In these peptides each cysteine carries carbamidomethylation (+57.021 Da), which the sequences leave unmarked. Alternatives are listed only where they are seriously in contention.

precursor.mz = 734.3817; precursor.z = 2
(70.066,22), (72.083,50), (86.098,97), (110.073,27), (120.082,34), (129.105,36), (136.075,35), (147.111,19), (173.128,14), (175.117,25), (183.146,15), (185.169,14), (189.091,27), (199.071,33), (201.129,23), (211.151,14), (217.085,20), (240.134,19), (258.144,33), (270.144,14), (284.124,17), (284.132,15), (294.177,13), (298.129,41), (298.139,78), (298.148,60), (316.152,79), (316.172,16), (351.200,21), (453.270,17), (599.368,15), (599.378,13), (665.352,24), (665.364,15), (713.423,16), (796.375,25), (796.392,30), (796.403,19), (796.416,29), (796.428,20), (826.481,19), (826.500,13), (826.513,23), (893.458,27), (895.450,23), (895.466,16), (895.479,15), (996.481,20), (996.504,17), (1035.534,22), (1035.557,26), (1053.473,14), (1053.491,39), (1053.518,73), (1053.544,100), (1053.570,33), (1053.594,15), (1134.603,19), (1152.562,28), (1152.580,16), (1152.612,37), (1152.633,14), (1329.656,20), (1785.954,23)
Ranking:
1) DTVVGTVMSNLGFK: 0.99
Formula: C64H106N16O21S | Calculated mass: 1466.7439 Da | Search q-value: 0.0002 | Species: Streptomyces globisporus | Neutral mass: 1466.749 Da
Fragment assignments: 1053.544 (y10); 86.098 (immonium L/I); 316.152 (b3); 298.139 (b3-H2O); 72.083 (immonium V); 1152.612 (y11); 120.082 (immonium F); 199.071 (b2-H2O); 258.144 (VGT internal); 1035.534 (y10-H2O); 351.200 (y3); 217.085 (b2); 796.403 (y7); 240.134 (VGT-H2O internal); 147.111 (y1); 1134.603 (y11-H2O); 996.504 (y9); 895.466 (y8); 665.364 (y6); 294.177 (y2)

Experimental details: The sample material stems from Streptomyces globisporus. Sample conditions: material: mycelium; setting: rhizosphere isolate of wild medicinal plants; medium: ISP-4 broth; time: 3 days growth; extract: intracellular proteins, tryptic digest. Proteolysis: trypsin. Spectra from TripleTOF 5600.